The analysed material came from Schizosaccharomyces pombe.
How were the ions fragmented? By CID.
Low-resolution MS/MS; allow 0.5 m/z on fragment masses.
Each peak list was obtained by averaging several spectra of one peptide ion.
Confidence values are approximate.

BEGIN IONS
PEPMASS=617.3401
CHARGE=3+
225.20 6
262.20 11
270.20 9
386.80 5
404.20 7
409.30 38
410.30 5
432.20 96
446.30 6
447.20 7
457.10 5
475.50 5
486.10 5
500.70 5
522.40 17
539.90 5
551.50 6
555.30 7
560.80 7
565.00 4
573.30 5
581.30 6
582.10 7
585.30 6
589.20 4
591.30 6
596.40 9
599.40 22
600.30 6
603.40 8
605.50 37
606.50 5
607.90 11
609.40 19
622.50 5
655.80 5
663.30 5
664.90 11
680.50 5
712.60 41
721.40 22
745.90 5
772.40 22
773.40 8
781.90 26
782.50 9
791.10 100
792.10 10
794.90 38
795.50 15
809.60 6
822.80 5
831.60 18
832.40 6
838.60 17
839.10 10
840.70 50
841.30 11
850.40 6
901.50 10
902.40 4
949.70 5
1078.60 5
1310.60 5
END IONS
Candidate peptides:
- AVVPIAAVEVEYSLFSR | secure
PTMs: none
Share of listed intensity explained: 57%
Annotation:
- y2, 262.20
- b3, 270.20
- y6^2, 386.80
- y3, 409.30
- y3 isotope, 410.30
- b10^2, 475.50
- y4, 522.40
- b11^2, 539.90
- b6, 551.50
- y5-18, 591.30
- y5, 609.40
- b7, 622.50
- b13^2, 664.90
- b14-18^2, 712.60
- b14^2 or b8, 721.40
- y6, 772.40
- y6 isotope, 773.40
- y14-18^2, 781.90
- y14^2, 791.10
- b15^2, 794.90
- y15-18^2, 831.60
- b16^2, 838.60
- y15^2, 840.70
- y7, 901.50
- y7 isotope, 902.40
- b10, 949.70
- b11, 1078.60